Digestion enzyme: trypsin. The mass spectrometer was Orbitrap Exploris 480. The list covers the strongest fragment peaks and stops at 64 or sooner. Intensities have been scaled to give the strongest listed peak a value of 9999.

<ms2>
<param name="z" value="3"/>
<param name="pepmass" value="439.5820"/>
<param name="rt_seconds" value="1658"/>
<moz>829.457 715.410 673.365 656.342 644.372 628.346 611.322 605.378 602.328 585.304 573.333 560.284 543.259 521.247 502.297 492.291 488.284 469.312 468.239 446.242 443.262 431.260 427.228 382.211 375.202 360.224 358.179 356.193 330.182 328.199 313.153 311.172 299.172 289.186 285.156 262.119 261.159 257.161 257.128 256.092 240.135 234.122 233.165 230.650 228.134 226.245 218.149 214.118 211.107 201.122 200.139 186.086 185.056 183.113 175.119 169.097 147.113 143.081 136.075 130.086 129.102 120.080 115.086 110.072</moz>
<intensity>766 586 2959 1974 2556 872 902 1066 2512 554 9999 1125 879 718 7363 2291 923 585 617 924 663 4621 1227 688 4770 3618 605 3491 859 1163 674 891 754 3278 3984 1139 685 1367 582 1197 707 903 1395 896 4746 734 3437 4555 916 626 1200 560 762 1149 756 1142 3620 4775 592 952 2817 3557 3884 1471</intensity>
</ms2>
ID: LNFLNAAAAAAAAK - almost certain, 99%
Modifications: none; Formula: C59H97N17O17; Precursor mass error: -0.5 ppm; Matched intensity: 75%; Order not shown by the fragments: L1-N2
Interpreted peaks: 147.11 y_1, 218.15 y_2, 289.19 y_3, 360.22 y_4, 431.26 y_5, 502.30 y_6, 573.33 y_7, 644.37 y_8, 715.41 y_9, 829.46 y_10, 228.13 b_2, 375.20 b_3, 488.28 b_4, 602.33 b_5, 673.37 b_6, 129.10 y_1-H2O, 130.09 y_1-NH3, 201.12 y_2-NH3, 211.11 b_2-NH3, 358.18 b_3-NH3, 585.30 b_5-NH3, 656.34 b_6-NH3, 200.14 a_2, 115.09 int AA-CO, 143.08 int AA, 186.09 int NA, 214.12 int AAA, 233.17 int FL-CO, 234.12 int NF-CO, 261.16 int FL, 262.12 int NF, 285.16 int AAAA, 299.17 int LNA, 446.24 int FLNA, 120.08 immonium F